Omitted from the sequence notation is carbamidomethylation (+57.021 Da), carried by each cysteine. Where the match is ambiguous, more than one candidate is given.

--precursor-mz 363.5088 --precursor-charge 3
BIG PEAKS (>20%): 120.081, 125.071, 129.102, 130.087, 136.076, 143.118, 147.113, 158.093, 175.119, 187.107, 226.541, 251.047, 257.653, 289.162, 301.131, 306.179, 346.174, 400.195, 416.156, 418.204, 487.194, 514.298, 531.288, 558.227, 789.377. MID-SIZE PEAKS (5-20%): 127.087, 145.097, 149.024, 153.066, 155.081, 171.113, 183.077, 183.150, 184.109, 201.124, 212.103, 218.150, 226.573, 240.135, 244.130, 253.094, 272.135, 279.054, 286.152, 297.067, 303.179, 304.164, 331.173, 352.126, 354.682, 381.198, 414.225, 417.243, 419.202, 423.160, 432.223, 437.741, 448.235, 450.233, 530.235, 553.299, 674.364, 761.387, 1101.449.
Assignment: YHDAALENR, 99%
Mods: none; Elemental formula: C46H69N15O16; Calculated mass: 1087.5047 Da; Mass error: -0.1 ppm; Share of listed intensity explained: 30%; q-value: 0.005; Protein match: Enoyl reductase (ER) domain-containing protein (FOMPIDRAFT_1168623, S8DW86); Order not shown by the fragments: Y1-H2
Peak identities: 175.119 y1, 289.162 y2, 418.204 y3, 531.288 y4, 301.131 b2, 416.156 b3, 487.194 b4, 558.227 b5, 158.093 y1-NH3, 272.135 y2-NH3, 400.195 y3-H2O, 530.235 a5, 136.076 immonium Y

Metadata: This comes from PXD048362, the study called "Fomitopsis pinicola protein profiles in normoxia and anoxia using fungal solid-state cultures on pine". Species: Fomitopsis pinicola. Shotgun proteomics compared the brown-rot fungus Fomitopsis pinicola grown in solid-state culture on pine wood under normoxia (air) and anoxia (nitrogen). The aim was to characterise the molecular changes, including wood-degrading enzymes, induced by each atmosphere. The sample was digested using trypsin. Source instrument: Orbitrap Exploris 480.